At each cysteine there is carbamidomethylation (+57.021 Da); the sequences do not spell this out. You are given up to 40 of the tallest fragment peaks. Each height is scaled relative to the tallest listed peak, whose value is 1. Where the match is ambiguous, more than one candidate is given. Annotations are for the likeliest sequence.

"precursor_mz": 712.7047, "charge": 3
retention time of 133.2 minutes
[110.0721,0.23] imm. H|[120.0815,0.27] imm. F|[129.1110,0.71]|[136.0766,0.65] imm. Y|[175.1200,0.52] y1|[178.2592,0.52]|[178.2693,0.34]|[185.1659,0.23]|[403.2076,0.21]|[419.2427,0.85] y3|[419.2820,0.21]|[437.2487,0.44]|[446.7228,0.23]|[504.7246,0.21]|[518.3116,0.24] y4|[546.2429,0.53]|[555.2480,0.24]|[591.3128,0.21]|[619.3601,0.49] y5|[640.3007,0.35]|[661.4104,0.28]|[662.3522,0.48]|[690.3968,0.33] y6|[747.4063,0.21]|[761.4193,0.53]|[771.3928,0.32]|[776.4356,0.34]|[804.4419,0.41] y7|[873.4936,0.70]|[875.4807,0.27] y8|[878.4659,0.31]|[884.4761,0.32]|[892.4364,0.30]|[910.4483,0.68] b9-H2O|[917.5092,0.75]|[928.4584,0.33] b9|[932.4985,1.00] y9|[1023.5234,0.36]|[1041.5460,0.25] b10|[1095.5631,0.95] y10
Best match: HLMLASTSSIYGANATVPFR
Confidence: 99%
Other contenders: none found
Modifications: none | Calculated mass: 2135.0834 Da | Matched intensity: 45% | Protein match: UDP-glucuronic acid epimerase protein (lpsL, Q2K575) | Taxon: Rhizobium etli | Precursor neutral mass: 2135.092 Da | Residues the ladder does not order: H1-S9, P18-F19

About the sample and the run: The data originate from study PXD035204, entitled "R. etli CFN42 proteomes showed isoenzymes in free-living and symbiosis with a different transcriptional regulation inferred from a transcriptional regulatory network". The sample under study is from Rhizobium etli CFN 42. Recorded for this sample: strain: CFN42; material: bacteroids from root nodules; setting: symbiosis with Phaseolus vulgaris; time: 18 days post-inoculation. The peptides result from digestion with trypsin. For these measurements the instrument was LTQ and fragmentation was done by HCD.